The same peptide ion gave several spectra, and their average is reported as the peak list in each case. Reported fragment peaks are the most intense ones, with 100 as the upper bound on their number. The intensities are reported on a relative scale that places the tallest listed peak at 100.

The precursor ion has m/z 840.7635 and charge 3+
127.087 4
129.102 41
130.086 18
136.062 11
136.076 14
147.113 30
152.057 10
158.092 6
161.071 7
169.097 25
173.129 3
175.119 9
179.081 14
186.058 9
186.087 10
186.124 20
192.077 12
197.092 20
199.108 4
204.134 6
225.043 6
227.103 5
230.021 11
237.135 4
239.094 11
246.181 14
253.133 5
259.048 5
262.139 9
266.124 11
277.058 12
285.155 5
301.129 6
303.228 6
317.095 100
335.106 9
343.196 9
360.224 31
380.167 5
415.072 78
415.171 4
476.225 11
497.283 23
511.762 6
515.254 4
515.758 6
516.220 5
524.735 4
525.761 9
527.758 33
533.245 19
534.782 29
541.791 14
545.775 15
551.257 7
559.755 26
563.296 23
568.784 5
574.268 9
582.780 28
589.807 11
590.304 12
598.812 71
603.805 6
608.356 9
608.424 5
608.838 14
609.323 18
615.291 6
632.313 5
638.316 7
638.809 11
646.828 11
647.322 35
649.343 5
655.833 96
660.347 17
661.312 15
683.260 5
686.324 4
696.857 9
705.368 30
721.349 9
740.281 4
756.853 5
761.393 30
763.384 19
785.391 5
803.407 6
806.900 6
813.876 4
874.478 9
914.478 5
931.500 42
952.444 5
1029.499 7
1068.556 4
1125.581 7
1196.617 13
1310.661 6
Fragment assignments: 129.102 (y1-H2O); 130.086 (y1-NH3); 136.076 (Imm-Y); 147.113 (y1); 158.092 (int(NA-CO)); 186.087 (int(NA)); 246.181 (y2); 266.124 (int(AGH)); 285.155 (int(VNA)); 301.129 (int(YH)); 343.196 (y3-NH3); 360.224 (y3); 380.167 (int(NAGH)); 415.171 (int(YHN)); 497.283 (y4); 515.254 (int(LTYH)); 516.220 (int(TYHN)); 534.782 (y9^2); 563.296 (y10^2); 589.807 (y11-H2O^2); 590.304 (y11-NH3^2); 598.812 (y11^2); 646.828 (y12-H2O^2); 647.322 (y12-NH3^2); 655.833 (y12^2); 660.347 (y5); 696.857 (y13-NH3^2); 705.368 (y13^2); 761.393 (y6); 874.478 (y7); 914.478 (y8-NH3); 931.500 (y8); 1068.556 (y9); 1125.581 (y10); 1196.617 (y11); 1310.661 (y12)
Hits:
* AAT[Phospho]FAASLGLKVNAGHGLTYHNVK (prob. 0.70)
* AATFAAS[Phospho]LGLKVNAGHGLTYHNVK (prob. 0.25)
Too few site-determining ions to place the modification firmly.
From protein: Pyridoxine 5'-phosphate synthase (pdxJ, P0A794); Protein positions: 178-201

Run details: The sample is from Escherichia coli. Fragmentation = HCD.